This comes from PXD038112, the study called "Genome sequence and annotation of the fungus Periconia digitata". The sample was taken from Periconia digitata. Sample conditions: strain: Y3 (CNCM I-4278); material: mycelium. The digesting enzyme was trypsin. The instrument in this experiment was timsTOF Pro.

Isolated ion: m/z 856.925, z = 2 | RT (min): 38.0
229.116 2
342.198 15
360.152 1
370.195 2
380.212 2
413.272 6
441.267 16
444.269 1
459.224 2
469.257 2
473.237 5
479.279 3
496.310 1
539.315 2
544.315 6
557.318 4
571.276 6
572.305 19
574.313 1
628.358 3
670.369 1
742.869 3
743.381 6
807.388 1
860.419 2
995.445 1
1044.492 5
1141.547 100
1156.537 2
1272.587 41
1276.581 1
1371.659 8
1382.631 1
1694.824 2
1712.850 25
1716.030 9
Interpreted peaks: y5 557.318, y6 628.358, y7 743.381, y9 1044.492, y10 1141.547, y10^2+ 571.276, y11 1272.587, y12 1371.659, y13^2+ 742.869, y14^2+ 807.388, b2 229.116, b3 342.198, b4 441.267, b5 572.305, b10 1156.537, b12 1382.631, y5-H2O 539.315, a4 413.272, a5 544.315, precursor 1712.850, int. ELVM 473.237
Candidate: VELVMPWDDAPEALK [confident, 99%]
Modified residues: none
Intensity explained: 90%
Bond coverage: 10 of 14
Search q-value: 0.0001
Protein match: Pyruvate decarboxylase (PDIGIT_LOCUS11556, A0A9W4UQC2)
Residues: 549-563
Organism: Periconia digitata
Measured neutral mass: 1711.835 Da